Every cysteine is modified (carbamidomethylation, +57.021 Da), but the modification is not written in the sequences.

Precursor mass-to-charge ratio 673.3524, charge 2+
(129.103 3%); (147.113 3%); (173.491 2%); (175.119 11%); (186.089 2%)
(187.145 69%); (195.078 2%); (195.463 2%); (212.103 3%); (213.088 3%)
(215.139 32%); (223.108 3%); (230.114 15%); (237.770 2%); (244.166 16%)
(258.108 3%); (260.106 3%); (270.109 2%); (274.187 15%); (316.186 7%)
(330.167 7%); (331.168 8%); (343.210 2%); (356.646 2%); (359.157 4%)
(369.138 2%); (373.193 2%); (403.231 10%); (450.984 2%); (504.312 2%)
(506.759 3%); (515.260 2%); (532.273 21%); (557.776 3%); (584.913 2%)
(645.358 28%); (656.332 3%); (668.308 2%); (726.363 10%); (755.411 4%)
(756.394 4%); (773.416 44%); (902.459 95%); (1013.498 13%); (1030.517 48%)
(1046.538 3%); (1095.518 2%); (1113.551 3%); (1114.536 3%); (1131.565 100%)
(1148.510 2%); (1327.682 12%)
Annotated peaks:
y1: 175.119
y2: 274.187
y3: 403.231
y4: 532.273
y5: 645.358
y6: 773.416
y7: 902.459
y8: 1030.517
y9: 1131.565
b2: 215.139
b3: 316.186
y6-H2O: 755.411
y6-NH3: 756.394
y8-NH3: 1013.498
y8-H2O²⁺: 506.759
y9-H2O: 1113.551
y9-NH3: 1114.536
y9-NH3²⁺: 557.776
a2: 187.145
internal-TQ-H2O: 212.103
internal-TQ: 230.114
internal-QE: 258.108
internal-TQE: 359.157
Peptide call: TLTQEQIEEVR (confidence 99%)
Modified residues: none | Formula: C56H96N16O22 | Monoisotopic mass: 1344.6885 Da | Error: +1.3 ppm | Cleavages seen: 9 of 10 | Source protein: CCAAT/enhancer-binding protein zeta (LOC113505118, A0A7E5WRN4) | Species: Trichoplusia ni | Neutral mass: 1344.690 Da | Order taken from the database: T1-L2

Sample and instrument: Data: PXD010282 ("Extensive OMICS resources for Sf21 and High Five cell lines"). Species in the dataset: Spodoptera frugiperda and Trichoplusia ni. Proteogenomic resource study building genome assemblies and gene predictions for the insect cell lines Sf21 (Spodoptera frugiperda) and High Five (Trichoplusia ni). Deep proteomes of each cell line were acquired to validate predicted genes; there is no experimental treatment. The sample: strain: High Five; material: cells; extract: tryptic peptides, high pH reversed-phase prefractionated; method: MaxQuant Andromeda peak list, HCD FTMS. For digestion, trypsin was used. Multiply charged fragments may be listed at their singly charged m/z, since the data were charge-deconvoluted.